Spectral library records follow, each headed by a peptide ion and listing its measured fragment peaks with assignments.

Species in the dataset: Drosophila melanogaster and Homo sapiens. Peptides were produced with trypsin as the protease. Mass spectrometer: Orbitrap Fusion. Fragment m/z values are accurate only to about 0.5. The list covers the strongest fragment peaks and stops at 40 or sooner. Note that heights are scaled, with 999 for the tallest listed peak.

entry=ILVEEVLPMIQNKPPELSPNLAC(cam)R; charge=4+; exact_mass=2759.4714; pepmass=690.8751
1253.5 [173] y11+
984.0 [347]
983.1 [462] y17++
869.1 [176] y15++
818.3 [127]
817.3 [168] y7+
812.5 [159] y14++
804.4 [165]
803.6 [175]
796.4 [212] b7+
731.3 [362] y6+ M+1
730.3 [820] y6+
713.3 [127]
712.3 [168] y6-H2O+
684.2 [198] b6+ M+1
683.3 [428] b6+
656.3 [175]
655.6 [324] y17+++
634.3 [125] y5+ M+1
633.2 [342] y5+
627.5 [503] y11++
585.2 [131] b5+ M+1
584.2 [319] b5+
570.2 [232]
519.2 [247] y4+
471.2 [233]
409.3 [193] y7++
406.2 [246] y3+
366.7 [186]
365.8 [999] y6++
358.2 [327]
357.3 [134]
342.1 [180] b6++
326.2 [127] b3+
243.1 [142]
229.1 [314]
227.2 [440] b2+
212.1 [163]
201.1 [161]
199.2 [405] a2+
//
P(correct): 0.99

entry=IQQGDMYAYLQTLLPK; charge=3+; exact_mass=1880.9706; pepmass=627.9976
975.4 [141] y8+
968.4 [97]
870.3 [101]
812.4 [289] y7+
794.3 [90] y7-H2O+
760.6 [105]
756.2 [97]
704.4 [160]
699.3 [270] y6+
681.4 [111] y6-H2O+
673.1 [218] b6+
652.9 [88]
630.3 [110]
622.7 [104]
618.0 [88]
609.0 [154]
571.2 [205] y5+
569.1 [108]
542.1 [124] b5+
488.2 [93] y8++
412.1 [87]
357.2 [241] y3+
287.0 [91]
286.1 [146] y5++
245.2 [95]
244.2 [456] y2+
242.2 [119] b2+
235.1 [97]
215.0 [92]
213.1 [110]
212.1 [101]
187.1 [98]
186.1 [107]
175.1 [91]
157.0 [91]
147.1 [133] y1+
136.1 [999] imm(Y)
131.0 [102]
129.0 [185] y1-H2O+
120.0 [158]
//
P(correct): 0.99